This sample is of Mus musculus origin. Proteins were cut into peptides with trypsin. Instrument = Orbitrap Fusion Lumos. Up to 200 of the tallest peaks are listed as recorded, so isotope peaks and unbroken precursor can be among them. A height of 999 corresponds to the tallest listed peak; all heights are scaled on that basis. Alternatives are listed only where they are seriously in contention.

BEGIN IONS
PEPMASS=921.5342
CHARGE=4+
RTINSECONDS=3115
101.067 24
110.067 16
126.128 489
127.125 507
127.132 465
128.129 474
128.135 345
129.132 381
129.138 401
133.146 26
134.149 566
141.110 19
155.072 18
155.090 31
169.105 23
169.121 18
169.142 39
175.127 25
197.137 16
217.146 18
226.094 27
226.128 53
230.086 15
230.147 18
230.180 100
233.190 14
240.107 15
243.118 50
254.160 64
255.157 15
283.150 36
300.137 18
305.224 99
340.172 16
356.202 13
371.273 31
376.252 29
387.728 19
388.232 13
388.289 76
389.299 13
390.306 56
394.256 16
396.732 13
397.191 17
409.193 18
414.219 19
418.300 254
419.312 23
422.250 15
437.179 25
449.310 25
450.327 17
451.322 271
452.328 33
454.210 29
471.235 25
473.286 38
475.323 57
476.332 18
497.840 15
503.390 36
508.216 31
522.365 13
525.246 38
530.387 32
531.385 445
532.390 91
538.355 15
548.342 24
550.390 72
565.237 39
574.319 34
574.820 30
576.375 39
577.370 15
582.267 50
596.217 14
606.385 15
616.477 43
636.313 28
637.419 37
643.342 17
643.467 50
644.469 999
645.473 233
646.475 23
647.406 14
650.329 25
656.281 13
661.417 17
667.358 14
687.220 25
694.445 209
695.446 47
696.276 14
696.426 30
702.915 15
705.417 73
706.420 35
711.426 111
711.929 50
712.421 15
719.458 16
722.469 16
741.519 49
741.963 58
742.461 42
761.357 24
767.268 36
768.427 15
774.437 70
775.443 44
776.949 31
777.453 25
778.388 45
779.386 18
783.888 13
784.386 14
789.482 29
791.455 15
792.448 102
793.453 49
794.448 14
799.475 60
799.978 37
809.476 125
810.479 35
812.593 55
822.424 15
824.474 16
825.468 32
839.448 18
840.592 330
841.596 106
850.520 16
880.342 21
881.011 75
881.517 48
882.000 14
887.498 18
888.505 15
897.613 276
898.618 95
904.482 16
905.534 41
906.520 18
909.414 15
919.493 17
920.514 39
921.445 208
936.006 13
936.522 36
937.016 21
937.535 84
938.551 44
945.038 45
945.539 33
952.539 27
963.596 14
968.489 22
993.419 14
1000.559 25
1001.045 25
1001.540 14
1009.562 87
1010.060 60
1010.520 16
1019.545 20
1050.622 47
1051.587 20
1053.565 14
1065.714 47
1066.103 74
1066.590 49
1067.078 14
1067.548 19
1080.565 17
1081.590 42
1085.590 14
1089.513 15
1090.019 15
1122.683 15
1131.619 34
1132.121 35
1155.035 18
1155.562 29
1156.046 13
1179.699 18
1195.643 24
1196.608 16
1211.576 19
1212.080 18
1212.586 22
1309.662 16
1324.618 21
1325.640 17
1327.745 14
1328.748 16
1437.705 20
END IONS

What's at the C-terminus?
Lysine [K].

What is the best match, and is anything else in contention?
[TMTpro]-LILPVGPAGGNQMLEQYDK[TMTpro]LQDGSVK[TMTpro]
Confidence: 90%

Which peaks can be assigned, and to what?
* 126.128 = tag reporter
* 127.125 = tag reporter
* 127.132 = tag reporter
* 128.129 = tag reporter
* 128.135 = tag reporter
* 129.132 = tag reporter
* 129.138 = tag reporter
* 133.146 = tag reporter
* 134.149 = tag reporter
* 390.306 = a1
* 396.732 = y5-17(2+)
* 418.300 = b1
* 451.322 = y1
* 452.328 = y1 iso1
* 503.390 = a2
* 525.246 = internal-PAGGNQ
* 531.385 = b2
* 532.390 = b2 iso1
* 548.342 = internal-DK[TMTpro]
* 550.390 = y2
* 616.477 = a3
* 637.419 = y3
* 644.469 = b3
* 645.473 = b3 iso1
* 646.475 = b3 iso2
* 694.445 = y4
* 695.446 = y4 iso1
* 741.519 = b4
* 741.963 = y8(2+)
* 742.461 = y8(2+) iso1
* 789.482 = internal-DK[TMTpro]LQ
* 791.455 = y5-18
* 792.448 = y5-17
* 793.453 = y5-17 iso1
* 799.475 = y9(2+)
* 799.978 = y9(2+) iso1
* 809.476 = y5
* 810.479 = y5 iso1
* 812.593 = a5
* 840.592 = b5
* 841.596 = b5 iso1
* 881.011 = y10(2+)
* 881.517 = y10(2+) iso1
* 897.613 = b6
* 898.618 = b6 iso1
* 936.522 = y11-17(2+)
* 937.016 = y11-17(2+) iso1
* 937.535 = y6
* 945.038 = y11(2+)
* 945.539 = y11(2+) iso1
* 1000.559 = y12-18(2+)
* 1001.045 = y12-17(2+)
* 1001.540 = y12-17(2+) iso1
* 1009.562 = y12(2+)
* 1010.060 = y12(2+) iso1
* 1050.622 = y7
* 1065.714 = b8
* 1066.103 = y13(2+)
* 1131.619 = y14(2+)
* 1132.121 = y14(2+) iso1
* 1195.643 = y15(2+)

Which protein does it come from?
Protein-L-isoaspartate(D-aspartate) O-methyltransferase (Pcmt1, P23506), residues 179 to 204.

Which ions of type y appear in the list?
y1, y2, y3, y4, y5, y6, y7, y8, y9, y10, y11, y12, y13, y14 and y15.

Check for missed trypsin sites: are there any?
Cleavage did not occur after K19; the total is 1.